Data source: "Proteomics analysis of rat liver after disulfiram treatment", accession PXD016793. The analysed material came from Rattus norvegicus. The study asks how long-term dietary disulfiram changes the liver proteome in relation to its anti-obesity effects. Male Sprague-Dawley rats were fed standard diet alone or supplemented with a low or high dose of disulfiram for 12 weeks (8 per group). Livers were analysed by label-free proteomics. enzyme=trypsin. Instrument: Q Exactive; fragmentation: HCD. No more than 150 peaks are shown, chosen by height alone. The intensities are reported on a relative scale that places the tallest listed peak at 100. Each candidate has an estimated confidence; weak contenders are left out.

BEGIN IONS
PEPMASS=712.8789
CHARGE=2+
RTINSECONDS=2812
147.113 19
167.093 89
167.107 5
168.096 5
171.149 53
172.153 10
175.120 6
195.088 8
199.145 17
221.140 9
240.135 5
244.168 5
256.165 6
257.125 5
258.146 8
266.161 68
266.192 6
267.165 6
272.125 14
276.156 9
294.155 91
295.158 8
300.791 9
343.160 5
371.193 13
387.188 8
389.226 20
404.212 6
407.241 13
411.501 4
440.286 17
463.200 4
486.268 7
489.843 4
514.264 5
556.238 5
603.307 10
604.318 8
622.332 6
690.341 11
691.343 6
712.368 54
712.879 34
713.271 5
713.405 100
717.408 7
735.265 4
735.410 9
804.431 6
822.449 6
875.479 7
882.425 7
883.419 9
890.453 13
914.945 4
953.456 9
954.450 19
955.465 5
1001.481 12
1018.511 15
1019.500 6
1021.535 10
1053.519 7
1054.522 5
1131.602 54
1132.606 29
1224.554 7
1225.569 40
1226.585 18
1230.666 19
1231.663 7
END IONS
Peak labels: 294.155 = b2+ | 167.093 = a1+ | 266.161 = a2+ | 1131.602 = y10+ | 712.879 = prec++ | 1132.606 = y10+ 13C | 389.226 = b3-H2O+ | 147.113 = y1+ | 1230.666 = y11+ | 1018.511 = y9+ | 407.241 = b3+ | 890.453 = y8+ | 1001.481 = y9-NH3+ | 690.341 = y6+ | 603.307 = y5+ | 1021.535 = b9+ | 735.410 = b6+ | 276.156 = y2+ | 258.146 = y2-H2O+ | 387.188 = y3-NH3+ | 295.158 = b2+ 13C | 604.318 = b5-H2O+ | 1231.663 = y11+ 13C | 875.479 = b8-H2O+ | 717.408 = b6-H2O+ | 691.343 = y6+ 13C | 804.431 = b7-H2O+ | 822.449 = b7+ | 267.165 = a2+ 13C | 404.212 = y3+ | 622.332 = b5+ | 514.264 = y4-H2O+ | 168.096 = a1+ 13C | 257.125 = int. QQ
Peptide call: H[+57.0215]VIQSISAQQEK (fair) / [+57.0215]-HVIQSISAQQEK (speculative)
Neutral mass: 1423.743 Da